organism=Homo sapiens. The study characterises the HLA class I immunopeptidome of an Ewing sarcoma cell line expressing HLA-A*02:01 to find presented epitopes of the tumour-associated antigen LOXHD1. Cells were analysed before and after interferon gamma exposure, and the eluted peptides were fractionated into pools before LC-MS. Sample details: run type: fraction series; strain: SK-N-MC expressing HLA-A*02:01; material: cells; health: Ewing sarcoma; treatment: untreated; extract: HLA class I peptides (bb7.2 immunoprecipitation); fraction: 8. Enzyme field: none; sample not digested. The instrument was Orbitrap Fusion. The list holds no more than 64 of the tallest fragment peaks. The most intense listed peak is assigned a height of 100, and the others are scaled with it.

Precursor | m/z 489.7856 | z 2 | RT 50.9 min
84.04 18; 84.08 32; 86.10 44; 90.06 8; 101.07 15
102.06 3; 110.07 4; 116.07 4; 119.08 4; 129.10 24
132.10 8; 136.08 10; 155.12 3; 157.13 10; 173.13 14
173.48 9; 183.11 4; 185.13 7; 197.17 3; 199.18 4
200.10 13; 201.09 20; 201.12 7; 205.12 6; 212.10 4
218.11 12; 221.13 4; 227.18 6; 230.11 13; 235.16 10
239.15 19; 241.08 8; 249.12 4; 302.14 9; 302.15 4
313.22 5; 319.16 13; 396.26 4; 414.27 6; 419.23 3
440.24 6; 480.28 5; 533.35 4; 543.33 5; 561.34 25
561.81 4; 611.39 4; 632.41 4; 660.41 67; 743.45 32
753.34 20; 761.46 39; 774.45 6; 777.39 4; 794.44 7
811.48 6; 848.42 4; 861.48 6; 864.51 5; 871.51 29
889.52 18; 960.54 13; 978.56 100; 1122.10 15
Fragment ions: 90.06 y1, 218.11 y2, 319.16 y3, 313.22 b3, 414.27 b4, 561.34 b5, 660.41 b6, 761.46 b7, 889.52 b8, 200.10 y2-18, 201.09 y2-17, 302.14 y3-17, 396.26 b4-18, 543.33 b5-18, 743.45 b7-18, 871.51 b8-18, 533.35 a5, 632.41 a6, 978.56 precursor, 157.13 LA-28 internal, 173.13 VT-28 internal, 183.11 VT-18 internal, 185.13 LA internal, 201.12 VT internal, 212.10 TQ-18 internal, 221.13 TF-28 internal, 230.11 TQ internal, 249.12 TF internal, 419.23 ATFV internal, 84.04 Imm-Q-17, 84.08 Imm-K-17, 86.10 Imm-L/I, 101.07 Imm-Q
Best match: KLATFVTQA (99%)
Modifications: none; Molecular formula: C45H75N11O13; Theoretical neutral mass: 977.5546 Da; Precursor mass error: +2.1 ppm; Share of listed intensity explained: 71%; Bond coverage: 6 of 8; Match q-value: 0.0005; Species: Homo sapiens; Neutral mass: 977.557 Da